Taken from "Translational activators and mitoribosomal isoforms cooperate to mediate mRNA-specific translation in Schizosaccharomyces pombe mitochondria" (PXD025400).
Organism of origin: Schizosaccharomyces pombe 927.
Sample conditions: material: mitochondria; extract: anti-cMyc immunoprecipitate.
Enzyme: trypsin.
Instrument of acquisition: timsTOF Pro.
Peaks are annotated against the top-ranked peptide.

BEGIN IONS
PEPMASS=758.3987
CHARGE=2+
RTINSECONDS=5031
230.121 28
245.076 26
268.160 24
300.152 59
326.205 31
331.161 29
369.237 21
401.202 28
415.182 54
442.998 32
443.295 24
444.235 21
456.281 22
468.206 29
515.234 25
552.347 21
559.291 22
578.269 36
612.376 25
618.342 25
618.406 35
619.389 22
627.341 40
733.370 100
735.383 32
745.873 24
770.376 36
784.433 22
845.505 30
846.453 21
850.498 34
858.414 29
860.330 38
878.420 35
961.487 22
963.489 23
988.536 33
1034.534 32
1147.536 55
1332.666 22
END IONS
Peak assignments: 618.342 = y6 | 733.370 = y7 | 846.453 = y8 | 961.487 = y9 | 1147.536 = y11
Rank 1: ALALDADIDAALTDK (prob. 90%)
Mods: none; Chemical formula: C65H110N16O25; Monoisotopic mass: 1514.7828 Da; Taxon: Schizosaccharomyces pombe; Order not shown by the fragments: A1-L4, D5-A6, A10-K15